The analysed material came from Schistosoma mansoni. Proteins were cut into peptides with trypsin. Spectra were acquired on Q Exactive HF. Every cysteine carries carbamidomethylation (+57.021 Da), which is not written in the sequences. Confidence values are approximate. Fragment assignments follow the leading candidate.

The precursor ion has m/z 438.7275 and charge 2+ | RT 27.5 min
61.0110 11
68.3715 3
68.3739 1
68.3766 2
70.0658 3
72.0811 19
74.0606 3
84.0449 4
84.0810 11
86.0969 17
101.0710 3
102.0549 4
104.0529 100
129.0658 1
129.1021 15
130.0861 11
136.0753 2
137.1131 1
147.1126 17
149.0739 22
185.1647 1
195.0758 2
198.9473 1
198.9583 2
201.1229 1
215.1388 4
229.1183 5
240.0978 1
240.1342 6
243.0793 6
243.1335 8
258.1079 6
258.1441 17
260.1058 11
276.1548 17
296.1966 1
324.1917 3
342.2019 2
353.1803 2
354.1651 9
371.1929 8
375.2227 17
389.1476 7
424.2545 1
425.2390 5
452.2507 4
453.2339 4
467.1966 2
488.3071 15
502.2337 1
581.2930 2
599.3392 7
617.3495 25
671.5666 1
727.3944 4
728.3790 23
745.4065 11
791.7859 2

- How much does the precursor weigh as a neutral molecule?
  The calculation (m/z − 1.00728) × 2 returns 875.440 Da.

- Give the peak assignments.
  147.1126 -> y_1, 276.1548 -> y_2, 375.2227 -> y_3, 488.3071 -> y_4, 617.3495 -> y_5, 745.4065 -> y_6, 260.1058 -> b_2, 389.1476 -> b_3, 502.2337 -> b_4, 129.1021 -> y_1-H2O, 130.0861 -> y_1-NH3, 258.1441 -> y_2-H2O, 599.3392 -> y_5-H2O, 727.3944 -> y_6-H2O, 728.3790 -> y_6-NH3, 243.0793 -> b_2-NH3, 201.1229 -> VE-CO internal, 215.1388 -> EL-CO internal, 229.1183 -> VE internal, 240.0978 -> QE-H2O internal, 243.1335 -> EL internal, 258.1079 -> QE internal, 324.1917 -> ELV-H2O internal, 342.2019 -> ELV internal, 353.1803 -> QEL-H2O internal, 371.1929 -> QEL internal, 72.0811 -> imm. V, 84.0449 -> imm. E-H2O, 84.0810 -> imm. K-NH3, 86.0969 -> imm. L/I, 101.0710 -> imm. Q, 102.0549 -> imm. E, 104.0529 -> imm. M

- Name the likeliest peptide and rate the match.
  MQELVEK (99%)

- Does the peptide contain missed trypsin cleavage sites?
  None.

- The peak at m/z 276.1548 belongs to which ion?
  The m/z 276.1548 peak is y_2, meaning the last 2 residues (EK), charge 1+.

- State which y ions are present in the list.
  y1, y2, y3, y4, y5 and y6.

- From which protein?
  Paramyosin (A0A3Q0KIP4), residues 1850 to 1856 (shared; other genes: 2).